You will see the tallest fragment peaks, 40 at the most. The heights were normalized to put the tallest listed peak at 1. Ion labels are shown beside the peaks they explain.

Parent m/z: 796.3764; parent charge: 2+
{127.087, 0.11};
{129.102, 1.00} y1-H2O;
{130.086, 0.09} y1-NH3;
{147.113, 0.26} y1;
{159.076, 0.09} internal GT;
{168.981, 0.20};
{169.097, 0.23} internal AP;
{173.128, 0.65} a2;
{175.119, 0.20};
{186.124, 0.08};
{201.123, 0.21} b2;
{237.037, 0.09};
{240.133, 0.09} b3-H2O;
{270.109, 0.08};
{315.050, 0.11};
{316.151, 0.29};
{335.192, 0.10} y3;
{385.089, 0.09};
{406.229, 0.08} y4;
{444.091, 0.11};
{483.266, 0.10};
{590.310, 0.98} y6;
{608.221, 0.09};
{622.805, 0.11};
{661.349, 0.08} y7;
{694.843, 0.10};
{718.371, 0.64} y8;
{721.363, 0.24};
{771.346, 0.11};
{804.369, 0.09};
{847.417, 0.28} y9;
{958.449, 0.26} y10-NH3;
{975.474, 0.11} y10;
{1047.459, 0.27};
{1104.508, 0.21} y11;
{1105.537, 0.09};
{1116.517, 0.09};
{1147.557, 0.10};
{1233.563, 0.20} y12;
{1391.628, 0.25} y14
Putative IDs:
1) SIGTEEQEGAPSASTK, probability 99%
Error: +0.6 ppm | Explained intensity: 68% | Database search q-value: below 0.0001 | Order not fixed by the main ion series: S1-I2, G3-T4, P11-S12, S14-T15

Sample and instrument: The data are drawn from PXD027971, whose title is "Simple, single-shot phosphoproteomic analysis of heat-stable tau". Species listed for the study: Macaca mulatta and Rattus norvegicus. The proteins underwent trypsin digestion. Source instrument: Q Exactive.